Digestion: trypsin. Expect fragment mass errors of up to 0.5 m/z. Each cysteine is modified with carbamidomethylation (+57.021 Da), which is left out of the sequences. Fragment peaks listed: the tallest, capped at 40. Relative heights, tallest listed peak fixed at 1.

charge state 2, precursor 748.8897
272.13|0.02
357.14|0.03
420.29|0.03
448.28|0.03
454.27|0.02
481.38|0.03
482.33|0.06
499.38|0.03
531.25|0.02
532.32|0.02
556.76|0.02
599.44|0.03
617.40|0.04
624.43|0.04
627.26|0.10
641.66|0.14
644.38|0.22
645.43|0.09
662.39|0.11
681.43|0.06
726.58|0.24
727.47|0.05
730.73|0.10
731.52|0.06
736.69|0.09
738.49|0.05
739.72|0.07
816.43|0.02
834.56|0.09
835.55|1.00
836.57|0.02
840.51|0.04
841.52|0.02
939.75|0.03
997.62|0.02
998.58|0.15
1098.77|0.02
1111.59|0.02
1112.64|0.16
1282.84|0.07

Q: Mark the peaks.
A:
* 624.43 = y5
* 681.43 = y6 +G
* 738.49 = y7 +G
* 835.55 = y8 +P
* 998.58 = y9 +Y
* 1112.64 = y10 +N
* 556.76 = y10++
* 1282.84 = y12 +GL
* 272.13 = b3 +TIG
* 499.38 = b5 +LN
* 662.39 = b6 +Y
* 816.43 = b8 +PG
* 1098.77 = b11 +GPQ
* 481.38 = b5-H2O
* 482.33 = b5-NH3
* 644.38 = b6-H2O
* 836.57 = y8 isotope

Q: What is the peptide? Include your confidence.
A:
- TIGLNYPGGPQVDR[Label:13C(6)15N(4)] | 0.99

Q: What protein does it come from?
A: tRNA N6-adenosine threonylcarbamoyltransferase (tsaD, A6QIP6), residues 175 to 188.

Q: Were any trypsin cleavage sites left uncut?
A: No site was missed.

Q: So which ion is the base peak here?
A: m/z: 835.55 | Ion: y8 | Description: the last 8 residues (PGGPQVDR), charge 1+